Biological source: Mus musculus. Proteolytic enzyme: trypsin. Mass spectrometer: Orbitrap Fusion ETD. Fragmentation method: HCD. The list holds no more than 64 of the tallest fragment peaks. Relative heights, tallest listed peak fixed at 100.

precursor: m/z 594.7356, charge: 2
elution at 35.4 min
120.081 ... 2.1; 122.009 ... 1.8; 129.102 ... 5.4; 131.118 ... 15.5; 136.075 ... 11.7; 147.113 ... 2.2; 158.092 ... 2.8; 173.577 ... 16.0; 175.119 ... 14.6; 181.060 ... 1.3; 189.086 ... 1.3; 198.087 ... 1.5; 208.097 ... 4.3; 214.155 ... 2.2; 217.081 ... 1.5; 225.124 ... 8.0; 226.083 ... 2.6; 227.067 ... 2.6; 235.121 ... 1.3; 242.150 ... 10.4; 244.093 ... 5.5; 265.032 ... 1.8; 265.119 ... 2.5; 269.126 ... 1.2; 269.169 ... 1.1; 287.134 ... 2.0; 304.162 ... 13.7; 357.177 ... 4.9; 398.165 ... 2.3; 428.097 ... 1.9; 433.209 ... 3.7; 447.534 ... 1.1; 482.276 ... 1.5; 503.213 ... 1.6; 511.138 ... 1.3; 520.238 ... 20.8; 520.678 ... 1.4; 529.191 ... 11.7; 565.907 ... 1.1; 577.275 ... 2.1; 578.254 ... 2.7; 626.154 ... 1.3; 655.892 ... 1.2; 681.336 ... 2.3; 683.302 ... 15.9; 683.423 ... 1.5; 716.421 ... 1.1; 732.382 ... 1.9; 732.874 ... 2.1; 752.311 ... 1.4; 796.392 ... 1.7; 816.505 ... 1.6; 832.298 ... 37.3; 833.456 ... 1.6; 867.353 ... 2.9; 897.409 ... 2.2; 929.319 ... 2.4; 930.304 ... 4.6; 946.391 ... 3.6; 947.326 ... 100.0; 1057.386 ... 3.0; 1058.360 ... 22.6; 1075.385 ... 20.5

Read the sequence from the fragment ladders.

Neutral precursor mass: 1187.457 Da, from m/z 594.7356 at charge 2+.

Starting from water plus a proton (19.018), the y series reads from the C-terminus:
y1 175.119: +156.101 = R
y2 304.162: +129.043 = E
y3 433.209: +129.047 = E
y4 520.238: +87.029 = S
y5 683.302: +163.064 = Y
y6 832.298: +148.996 = C(+45.99)
y7 947.326: +115.028 = D
y8 1075.385: +128.059 = Q
Taking the last y ion from MH+ leaves 113.08 = L/I

b fragments, read from the N-terminus, starting with one proton (1.007):
b2 242.150: +241.143 = a gap that could be L/I + Q
b3 357.177: +115.027 = D

matched_peptide = IQDC[+45.9877]YSEER; calculated_mass = 1187.459 Da. Telling L from I takes more than these masses.

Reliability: 0.99
Assignments: [(136.075, "immonium Y"), (158.092, "y1-NH3+"), (175.119, "y1+"), (189.086, "int. SE-CO"), (214.155, "a2+"), (217.081, "int. SE"), (225.124, "b2-NH3+"), (242.150, "b2+"), (244.093, "int. QD"), (265.032, "int. DC[+45.9877]"), (287.134, "y2-NH3+"), (304.162, "y2+"), (357.177, "b3+"), (428.097, "int. DC[+45.9877]Y"), (433.209, "y3+"), (503.213, "y4-NH3+"), (520.238, "y4+"), (529.191, "y8-H2O++"), (683.302, "y5+"), (832.298, "y6+"), (929.319, "y7-H2O+"), (930.304, "y7-NH3+"), (947.326, "y7+"), (1058.360, "y8-NH3+"), (1075.385, "y8+")]